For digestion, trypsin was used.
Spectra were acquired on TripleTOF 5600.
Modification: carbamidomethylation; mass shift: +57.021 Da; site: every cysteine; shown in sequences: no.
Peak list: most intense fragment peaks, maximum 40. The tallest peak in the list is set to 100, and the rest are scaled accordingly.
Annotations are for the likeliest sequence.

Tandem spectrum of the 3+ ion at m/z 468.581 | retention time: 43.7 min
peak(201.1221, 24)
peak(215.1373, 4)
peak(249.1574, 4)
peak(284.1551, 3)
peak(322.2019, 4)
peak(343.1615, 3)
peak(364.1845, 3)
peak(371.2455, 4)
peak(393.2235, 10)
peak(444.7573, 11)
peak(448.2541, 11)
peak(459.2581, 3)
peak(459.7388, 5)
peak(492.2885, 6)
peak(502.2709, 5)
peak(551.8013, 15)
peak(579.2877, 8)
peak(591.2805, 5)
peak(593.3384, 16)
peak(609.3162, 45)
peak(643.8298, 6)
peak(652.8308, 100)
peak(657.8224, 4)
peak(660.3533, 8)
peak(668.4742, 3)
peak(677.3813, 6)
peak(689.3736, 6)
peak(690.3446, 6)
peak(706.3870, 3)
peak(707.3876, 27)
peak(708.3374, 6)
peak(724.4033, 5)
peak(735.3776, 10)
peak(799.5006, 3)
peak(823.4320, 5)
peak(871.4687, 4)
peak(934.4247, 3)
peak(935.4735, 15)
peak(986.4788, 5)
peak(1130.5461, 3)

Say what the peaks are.
y3 371.2455; y7^2+ 444.7573; y8^2+ 502.2709; y9^2+ 551.8013; y10^2+ 609.3162; y11-H2O^2+ 643.8298; y11^2+ 652.8308; y6-NH3 724.4033; y7-NH3 871.4687; b8 934.4247; b10 1130.5461

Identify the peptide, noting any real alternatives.
VSDVDFDRVPVR
Reliability: 99%

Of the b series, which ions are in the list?
b8 and b10.

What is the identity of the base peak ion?
For m/z 652.8308, the assignment is y11^2+: the last 11 residues (SDVDFDRVPVR), charge 2+.